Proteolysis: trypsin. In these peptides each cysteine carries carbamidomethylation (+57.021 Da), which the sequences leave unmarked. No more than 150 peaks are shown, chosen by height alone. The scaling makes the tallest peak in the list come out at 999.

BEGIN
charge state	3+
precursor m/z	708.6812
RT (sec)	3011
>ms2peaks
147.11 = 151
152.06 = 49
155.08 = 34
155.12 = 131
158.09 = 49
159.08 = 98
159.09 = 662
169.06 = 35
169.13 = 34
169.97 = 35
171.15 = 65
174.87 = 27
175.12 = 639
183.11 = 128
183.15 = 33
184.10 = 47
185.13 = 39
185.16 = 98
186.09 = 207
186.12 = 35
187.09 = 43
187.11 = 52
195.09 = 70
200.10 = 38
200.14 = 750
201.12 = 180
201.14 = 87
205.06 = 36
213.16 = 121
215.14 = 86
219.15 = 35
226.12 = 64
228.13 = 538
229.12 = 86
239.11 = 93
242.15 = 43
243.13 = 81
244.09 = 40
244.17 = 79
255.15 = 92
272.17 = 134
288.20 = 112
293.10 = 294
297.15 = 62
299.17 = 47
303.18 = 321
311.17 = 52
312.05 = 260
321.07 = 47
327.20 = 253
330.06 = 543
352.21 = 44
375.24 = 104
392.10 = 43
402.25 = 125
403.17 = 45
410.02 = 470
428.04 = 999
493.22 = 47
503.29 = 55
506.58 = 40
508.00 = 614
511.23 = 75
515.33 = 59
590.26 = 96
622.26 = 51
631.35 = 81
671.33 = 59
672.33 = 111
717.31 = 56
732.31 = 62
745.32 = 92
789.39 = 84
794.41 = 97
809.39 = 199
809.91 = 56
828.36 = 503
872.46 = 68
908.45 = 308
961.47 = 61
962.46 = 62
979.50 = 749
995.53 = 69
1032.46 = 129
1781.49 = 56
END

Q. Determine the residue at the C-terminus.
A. Arginine, R.

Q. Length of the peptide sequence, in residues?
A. Number of residues: 18.

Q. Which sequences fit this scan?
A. THSGQYATWIANYQQSIR (confidence 0.99)

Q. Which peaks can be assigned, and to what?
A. y1-NH3 at 158.09, immonium W at 159.09, y1 at 175.12, b2 at 239.11, y2 at 288.20, int. IAN at 299.17, y3 at 375.24, b5-H2O at 493.22, y4 at 503.29, b5 at 511.23, y5 at 631.35, b7 at 745.32, y6 at 794.41, b8-H2O at 828.36, y7 at 908.45, y8-H2O at 961.47, y8-NH3 at 962.46, y8 at 979.50, b9 at 1032.46

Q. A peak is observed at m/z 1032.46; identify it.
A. Peak m/z 1032.46 -> b9: the first 9 residues (THSGQYATW), charge 1+.

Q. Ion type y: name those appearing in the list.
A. y1, y2, y3, y4, y5, y6, y7 and y8.

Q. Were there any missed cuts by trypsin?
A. None.